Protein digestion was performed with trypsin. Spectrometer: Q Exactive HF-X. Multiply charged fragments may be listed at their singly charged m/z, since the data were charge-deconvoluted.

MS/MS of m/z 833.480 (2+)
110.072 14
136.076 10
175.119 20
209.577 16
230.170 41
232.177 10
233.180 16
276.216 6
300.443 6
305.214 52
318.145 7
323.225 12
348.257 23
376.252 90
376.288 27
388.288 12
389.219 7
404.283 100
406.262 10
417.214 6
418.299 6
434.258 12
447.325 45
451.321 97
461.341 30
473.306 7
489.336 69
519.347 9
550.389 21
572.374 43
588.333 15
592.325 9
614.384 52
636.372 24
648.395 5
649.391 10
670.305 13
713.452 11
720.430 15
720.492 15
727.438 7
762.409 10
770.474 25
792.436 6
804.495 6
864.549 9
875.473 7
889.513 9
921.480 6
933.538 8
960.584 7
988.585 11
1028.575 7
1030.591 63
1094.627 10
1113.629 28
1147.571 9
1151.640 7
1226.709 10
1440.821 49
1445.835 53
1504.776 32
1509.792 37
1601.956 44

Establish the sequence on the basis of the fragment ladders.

Precursor at m/z 833.480 and 2+, hence neutral mass 1664.945 Da.

The y series goes from the C-terminus, and its starting value is water plus a proton (19.018):
y1 451.321: +432.303 = K(+304.21)
y2 614.384: +163.063 = Y
y3 713.452: +99.068 = V
y4 770.474: +57.022 = G
y5 933.538: +163.064 = Y
y6 1030.591: +97.053 = P
Between the last y ion and the whole peptide (MH+): 635.36 = an unresolved gap

From the N-terminus, the b series, with one proton (1.007) as its origin:
b1 376.252: +375.245 = A with the terminal +304.21
b2 489.336: +113.084 = L/I
b3 636.372: +147.036 = M(+15.99)

The peptide in the match is (+304.21)-AIM(+15.99)PYGVYK(+304.21), at 1664.946 Da by calculation. Telling L from I takes more than these masses.

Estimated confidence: 0.99
Fragment annotation: Imm-Y (136.08), tag ion (305.21), PYG internal (318.15), a1 (348.26), b1 (376.25), PYGV internal (417.21), y1 (451.32), a2 (461.34), b2 (489.34), b3-64 (572.37), y2 (614.38), b3 (636.37), y3 (713.45), y4 (770.47), b6-64 (889.51), y5 (933.54), b7-64 (988.59), y6 (1030.59), y7-64 (1113.63), b8-64 (1151.64), y8-64 (1226.71)